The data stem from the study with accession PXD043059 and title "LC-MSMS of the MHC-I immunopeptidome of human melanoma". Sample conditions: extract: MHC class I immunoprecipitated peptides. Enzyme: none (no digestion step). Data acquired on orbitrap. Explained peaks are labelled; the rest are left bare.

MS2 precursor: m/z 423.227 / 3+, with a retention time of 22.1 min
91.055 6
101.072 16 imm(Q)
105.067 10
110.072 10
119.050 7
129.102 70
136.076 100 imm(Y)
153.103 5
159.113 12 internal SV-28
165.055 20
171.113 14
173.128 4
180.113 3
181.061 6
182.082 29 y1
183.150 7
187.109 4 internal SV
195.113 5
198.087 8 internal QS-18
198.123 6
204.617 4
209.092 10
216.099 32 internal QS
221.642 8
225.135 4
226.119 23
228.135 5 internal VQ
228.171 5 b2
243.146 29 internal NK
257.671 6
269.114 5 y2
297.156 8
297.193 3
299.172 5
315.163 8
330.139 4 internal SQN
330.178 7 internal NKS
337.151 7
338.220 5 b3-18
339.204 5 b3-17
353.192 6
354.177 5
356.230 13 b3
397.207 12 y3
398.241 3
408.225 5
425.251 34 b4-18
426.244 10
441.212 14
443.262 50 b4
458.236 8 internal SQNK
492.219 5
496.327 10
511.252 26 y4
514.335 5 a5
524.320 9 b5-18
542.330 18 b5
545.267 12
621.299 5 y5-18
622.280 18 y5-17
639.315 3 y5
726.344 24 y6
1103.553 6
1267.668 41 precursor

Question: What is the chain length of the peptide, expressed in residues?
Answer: The peptide has 11 residues.

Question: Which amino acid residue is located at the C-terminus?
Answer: Tyrosine, i.e. Y.

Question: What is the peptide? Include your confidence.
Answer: KVQSVSQNKSY, firm